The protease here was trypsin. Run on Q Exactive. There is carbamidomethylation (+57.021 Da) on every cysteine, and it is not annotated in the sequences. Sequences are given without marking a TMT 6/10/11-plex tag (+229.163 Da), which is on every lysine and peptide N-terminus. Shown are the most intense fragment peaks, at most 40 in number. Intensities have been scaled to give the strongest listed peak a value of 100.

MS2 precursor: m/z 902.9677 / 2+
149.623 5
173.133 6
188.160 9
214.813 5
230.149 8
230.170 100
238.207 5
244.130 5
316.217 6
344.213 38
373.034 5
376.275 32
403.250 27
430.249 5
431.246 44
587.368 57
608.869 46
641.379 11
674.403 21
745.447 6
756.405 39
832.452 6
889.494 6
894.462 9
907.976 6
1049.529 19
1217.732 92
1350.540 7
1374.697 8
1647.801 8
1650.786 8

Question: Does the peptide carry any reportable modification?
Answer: Negative.

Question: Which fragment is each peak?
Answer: 376.275 y1, 587.368 y3, 674.403 y4, 745.447 y5, 889.494 y7, 1049.529 y8, 1374.697 y11, 344.213 b1, 431.246 b2, 641.379 b4, 756.405 b5, 316.217 a1, 403.250 a2, 894.462 precursor-NH3^2, 230.170 tag ion

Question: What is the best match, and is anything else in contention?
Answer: NSPLDCGSASPNK
ID confidence: very strong

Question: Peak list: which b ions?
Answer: b1, b2, b4 and b5.

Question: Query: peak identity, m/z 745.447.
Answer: The peak at m/z 745.447 belongs to y5, i.e. the last 5 residues (ASPNK), charge 1+.

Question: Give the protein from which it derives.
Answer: Ankyrin repeat domain-containing protein 17 (ANKRD17, O75179), residues 2058 to 2070.

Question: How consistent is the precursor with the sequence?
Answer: The error is +1.0 ppm relative to the theoretical m/z of 902.9668.